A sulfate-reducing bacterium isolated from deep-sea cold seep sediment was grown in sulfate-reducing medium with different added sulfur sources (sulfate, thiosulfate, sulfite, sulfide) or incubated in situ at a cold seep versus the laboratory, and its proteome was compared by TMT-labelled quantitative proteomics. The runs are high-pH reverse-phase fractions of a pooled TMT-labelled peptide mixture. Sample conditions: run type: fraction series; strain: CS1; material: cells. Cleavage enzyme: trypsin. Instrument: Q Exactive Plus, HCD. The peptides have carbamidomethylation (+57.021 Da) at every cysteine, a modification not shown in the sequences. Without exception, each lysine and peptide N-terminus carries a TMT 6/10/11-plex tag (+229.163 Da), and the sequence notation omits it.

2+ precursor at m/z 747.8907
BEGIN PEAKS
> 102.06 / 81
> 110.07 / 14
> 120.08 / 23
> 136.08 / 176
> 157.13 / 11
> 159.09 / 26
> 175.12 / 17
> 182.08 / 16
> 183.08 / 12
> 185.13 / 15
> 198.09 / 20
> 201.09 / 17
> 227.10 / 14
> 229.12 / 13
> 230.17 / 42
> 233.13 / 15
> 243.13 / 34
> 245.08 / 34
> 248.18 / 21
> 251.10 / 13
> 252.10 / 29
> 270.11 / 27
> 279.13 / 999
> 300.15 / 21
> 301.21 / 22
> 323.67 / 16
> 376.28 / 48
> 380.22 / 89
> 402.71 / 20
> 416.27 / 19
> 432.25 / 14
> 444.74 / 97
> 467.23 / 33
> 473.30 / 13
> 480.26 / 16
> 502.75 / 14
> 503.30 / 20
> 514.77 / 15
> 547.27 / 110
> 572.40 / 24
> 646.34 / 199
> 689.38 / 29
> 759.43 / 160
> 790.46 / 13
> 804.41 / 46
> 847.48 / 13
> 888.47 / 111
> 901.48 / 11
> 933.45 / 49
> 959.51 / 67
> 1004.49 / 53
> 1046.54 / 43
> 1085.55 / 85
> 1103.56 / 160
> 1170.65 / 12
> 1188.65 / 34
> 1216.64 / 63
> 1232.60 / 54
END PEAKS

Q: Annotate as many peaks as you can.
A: 182.08 = y1; 279.13 = y2; 301.21 = b1; 432.25 = b2; 547.27 = b3; 646.34 = b4; 759.43 = b5; 888.47 = b6; 959.51 = b7; 1046.54 = b8; 1103.56 = b9; 1216.64 = b10; 1085.55 = b9-H2O; 1188.65 = a10; 183.08 = internal EA-H2O; 201.09 = internal EA; 243.13 = internal IE; 102.06 = Imm-E; 136.08 = Imm-Y; 230.17 = whole tag

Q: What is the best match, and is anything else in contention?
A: AMDVIEASGLPY
Reliability: firm

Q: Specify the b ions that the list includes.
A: b1, b2, b3, b4, b5, b6, b7, b8, b9 and b10.

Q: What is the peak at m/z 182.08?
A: The ion at m/z 182.08 is y1, corresponding to the last residue (Y), charge 1+.